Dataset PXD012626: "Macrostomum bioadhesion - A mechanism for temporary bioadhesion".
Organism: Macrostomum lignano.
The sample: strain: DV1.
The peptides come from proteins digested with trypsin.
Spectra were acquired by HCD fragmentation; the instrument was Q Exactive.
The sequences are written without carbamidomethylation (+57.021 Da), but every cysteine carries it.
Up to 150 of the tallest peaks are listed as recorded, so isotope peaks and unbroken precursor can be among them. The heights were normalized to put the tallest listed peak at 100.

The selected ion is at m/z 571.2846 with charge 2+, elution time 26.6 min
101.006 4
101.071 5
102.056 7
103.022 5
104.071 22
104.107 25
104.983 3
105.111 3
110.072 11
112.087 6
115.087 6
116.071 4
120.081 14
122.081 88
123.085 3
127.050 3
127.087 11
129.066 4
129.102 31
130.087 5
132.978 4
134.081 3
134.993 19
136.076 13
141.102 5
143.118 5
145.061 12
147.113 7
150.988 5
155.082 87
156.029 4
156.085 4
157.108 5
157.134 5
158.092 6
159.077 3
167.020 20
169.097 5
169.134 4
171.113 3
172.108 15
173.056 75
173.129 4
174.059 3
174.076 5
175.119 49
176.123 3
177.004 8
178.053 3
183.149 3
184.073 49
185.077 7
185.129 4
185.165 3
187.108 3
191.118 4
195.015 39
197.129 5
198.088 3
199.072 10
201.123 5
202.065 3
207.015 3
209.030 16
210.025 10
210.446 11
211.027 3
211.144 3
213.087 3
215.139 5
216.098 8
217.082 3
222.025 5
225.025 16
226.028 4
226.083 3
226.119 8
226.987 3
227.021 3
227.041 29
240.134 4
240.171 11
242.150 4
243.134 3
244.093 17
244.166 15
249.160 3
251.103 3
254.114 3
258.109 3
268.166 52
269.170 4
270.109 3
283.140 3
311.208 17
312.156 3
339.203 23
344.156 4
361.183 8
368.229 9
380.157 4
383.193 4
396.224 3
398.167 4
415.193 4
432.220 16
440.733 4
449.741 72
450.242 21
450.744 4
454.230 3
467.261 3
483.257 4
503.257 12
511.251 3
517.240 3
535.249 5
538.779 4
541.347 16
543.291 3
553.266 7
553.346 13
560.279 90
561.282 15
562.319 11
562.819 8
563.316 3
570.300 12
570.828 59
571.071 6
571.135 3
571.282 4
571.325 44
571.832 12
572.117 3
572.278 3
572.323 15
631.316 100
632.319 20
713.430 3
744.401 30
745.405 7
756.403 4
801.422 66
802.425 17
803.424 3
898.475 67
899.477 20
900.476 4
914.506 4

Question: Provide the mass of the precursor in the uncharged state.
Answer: 1140.555 Da, from (m/z − 1.00728) × 2.

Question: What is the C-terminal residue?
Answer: R (arginine).

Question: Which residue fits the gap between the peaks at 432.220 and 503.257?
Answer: The spacing of 71.037 matches alanine (A), whose residue mass is 71.037.

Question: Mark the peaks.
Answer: 101.07 int(GA-28) | 102.06 imm E | 112.09 imm R-17 | 127.09 int(PG-28) | 129.07 int(GA) | 141.10 int(AP-28) | 143.12 int(GL-28) | 145.06 a2 | 155.08 int(PG) | 156.09 int(PG) 13C | 157.11 y1-18 | 157.13 int(LA-28) | 158.09 y1-17 | 169.10 int(AP) | 171.11 int(GL) | 173.06 b2 | 174.06 b2 13C | 175.12 y1 | 176.12 y1 13C | 185.13 int(LA) | 216.10 a3 | 226.08 b3-18 | 226.12 int(GAP) | 242.15 int(GLA) | 244.09 b3 | 258.11 int(AGE) | 268.17 int(PGL) | 269.17 int(PGL) 13C | 283.14 int(GAPG) | 339.20 int(APGL) | 344.16 y3-17 | 361.18 y3 | 380.16 b5-18 | 396.22 int(PGLAG) | 398.17 b5 | 415.19 y4-17 | 432.22 y4 | 440.73 y10-18(2+) | 449.74 y10(2+) | 450.24 y10(2+) 13C | 450.74 y10(2+) 13C2 | 467.26 int(PGLAGA) | 483.26 a6 | 503.26 y5 | 511.25 b6 | 560.28 y6 | 561.28 y6 13C | 571.28 precursor(2+) | 631.32 y7 | 632.32 y7 13C | 744.40 y8 | 745.41 y8 13C | 801.42 y9 | 802.43 y9 13C | 803.42 y9 13C2 | 898.48 y10 | 899.48 y10 13C | 900.48 y10 13C2

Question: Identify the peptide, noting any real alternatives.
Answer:
1. DGAPGLAGAAGER - high

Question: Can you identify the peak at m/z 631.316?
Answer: The peak at m/z 631.316 is assigned to y7, which represents the last 7 residues (AGAAGER), charge 1+.

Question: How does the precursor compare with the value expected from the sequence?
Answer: Expected m/z 571.2835; deviation +2.0 ppm.